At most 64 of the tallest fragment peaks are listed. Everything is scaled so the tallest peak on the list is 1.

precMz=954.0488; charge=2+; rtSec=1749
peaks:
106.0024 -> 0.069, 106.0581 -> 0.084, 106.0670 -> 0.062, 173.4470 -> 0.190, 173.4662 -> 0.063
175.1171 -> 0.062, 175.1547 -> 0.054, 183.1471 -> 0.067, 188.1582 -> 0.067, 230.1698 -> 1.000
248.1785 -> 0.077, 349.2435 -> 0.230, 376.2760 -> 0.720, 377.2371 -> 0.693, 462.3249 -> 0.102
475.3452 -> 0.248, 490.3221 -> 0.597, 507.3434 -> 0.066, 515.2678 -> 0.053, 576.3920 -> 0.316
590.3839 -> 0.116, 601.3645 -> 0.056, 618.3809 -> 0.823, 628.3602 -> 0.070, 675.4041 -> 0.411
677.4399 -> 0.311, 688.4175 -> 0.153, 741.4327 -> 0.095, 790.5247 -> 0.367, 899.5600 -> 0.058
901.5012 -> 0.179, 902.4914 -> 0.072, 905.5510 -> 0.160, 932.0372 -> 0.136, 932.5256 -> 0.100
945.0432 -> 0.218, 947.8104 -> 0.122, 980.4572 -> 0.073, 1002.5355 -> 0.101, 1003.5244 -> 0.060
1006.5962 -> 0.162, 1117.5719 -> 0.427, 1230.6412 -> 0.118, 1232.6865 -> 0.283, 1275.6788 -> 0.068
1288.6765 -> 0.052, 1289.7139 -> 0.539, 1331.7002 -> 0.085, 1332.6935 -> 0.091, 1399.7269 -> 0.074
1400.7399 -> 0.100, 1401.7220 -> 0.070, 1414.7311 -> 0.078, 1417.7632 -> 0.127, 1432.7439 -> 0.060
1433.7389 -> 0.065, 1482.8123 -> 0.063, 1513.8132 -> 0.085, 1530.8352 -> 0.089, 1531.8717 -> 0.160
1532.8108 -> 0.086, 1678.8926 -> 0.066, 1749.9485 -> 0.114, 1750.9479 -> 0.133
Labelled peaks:
376.2760	y1 +K[+229.1629]
475.3452	y2 +V
576.3920	y3 +T
677.4399	y4 +T
790.5247	y5 +L
905.5510	y6 +D
1006.5962	y7 +T
1232.6865	y9 +PE
1289.7139	y10 +G
1417.7632	y11 +Q
1530.8352	y12 +L
377.2371	b1 +[+229.1629]-F
490.3221	b2 +L
618.3809	b3 +Q
675.4041	b4 +G
901.5012	b6 +PE
1002.5355	b7 +T
1117.5719	b8 +D
1230.6412	b9 +L
1331.7002	b10 +T
1432.7439	b11 +T
1400.7399	y11-17
1414.7311	b11-18
1513.8132	b12-18
349.2435	a1
462.3249	a2
590.3839	a3
945.0432	precursor-18(2+)
230.1698	intact tag
1332.6935	b10 M+1
1433.7389	b11 M+1
Peptide call: [+229.1629]-FLQGPETDLTTVK[+229.1629]
Chance of being right: 0.99
Calculated monoisotopic mass: 1906.0817 Da
Bond coverage: 11 of 12
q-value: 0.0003
Observed mass: 1906.083 Da

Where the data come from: The sample was sourced from Arabidopsis thaliana. Experimental condition: material: seedling. Proteins were cut into peptides with trypsin. Acquisition details: instrument Q Exactive, fragmentation HCD.